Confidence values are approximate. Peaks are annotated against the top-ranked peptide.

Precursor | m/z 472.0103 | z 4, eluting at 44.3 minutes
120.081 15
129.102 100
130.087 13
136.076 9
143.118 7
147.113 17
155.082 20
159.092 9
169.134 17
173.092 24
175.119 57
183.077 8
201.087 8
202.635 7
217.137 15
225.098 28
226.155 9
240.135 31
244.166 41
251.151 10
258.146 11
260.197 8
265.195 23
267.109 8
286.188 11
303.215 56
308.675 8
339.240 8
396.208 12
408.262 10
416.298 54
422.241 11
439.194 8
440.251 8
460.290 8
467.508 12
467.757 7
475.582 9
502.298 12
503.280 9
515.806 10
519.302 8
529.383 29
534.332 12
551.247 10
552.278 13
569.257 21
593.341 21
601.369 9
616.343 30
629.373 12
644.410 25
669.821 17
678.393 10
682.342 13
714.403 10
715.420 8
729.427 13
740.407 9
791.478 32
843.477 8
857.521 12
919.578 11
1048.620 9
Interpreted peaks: imm F at 120.081, a2+ at 173.092, y1+ at 175.119, b2-H2O+ at 183.077, b2+ at 201.087, internal EK-H2O at 240.135, internal LH at 251.151, internal EK at 258.146, y4++ at 265.195, internal HE at 267.109, y2-NH3+ at 286.188, y2+ at 303.215, y3+ at 416.298, y7++ at 460.290, p-H2O++++ at 467.508, p-NH3++++ at 467.757, y8-H2O++ at 515.806, y12+++ at 519.302, y4+ at 529.383, b5-H2O+ at 569.257, y9++ at 593.341, y5+ at 644.410, b11-H2O++ at 669.821, b6-H2O+ at 682.342, y11++ at 714.403, y6+ at 791.478, y7+ at 919.578, y8+ at 1048.620
Candidate sequences:
1) EAEKELHEKFDLLKR | 99%
Modified residues: none | Monoisotopic mass: 1884.0105 Da | Precursor mass error: +0.8 ppm | Share of listed intensity explained: 50% | Bond coverage: 12 of 14 | From protein: Septin-11 (SEPTIN11, Q9NVA2)

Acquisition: Derived from Homo sapiens. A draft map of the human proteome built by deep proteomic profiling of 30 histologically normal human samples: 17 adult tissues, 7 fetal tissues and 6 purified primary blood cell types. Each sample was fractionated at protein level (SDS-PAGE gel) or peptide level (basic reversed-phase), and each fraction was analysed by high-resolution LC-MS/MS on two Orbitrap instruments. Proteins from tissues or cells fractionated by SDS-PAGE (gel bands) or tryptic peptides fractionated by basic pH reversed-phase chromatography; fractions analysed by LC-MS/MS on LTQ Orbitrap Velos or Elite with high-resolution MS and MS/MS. The sample: clinical group: histologically normal; time: fetal; material: heart; extract: basic reversed-phase peptide fractionation; method: basic reversed-phase fractionation, LTQ Orbitrap Elite; fraction: 02. The enzyme used for digestion was trypsin. The peptide ions were fragmented by HCD.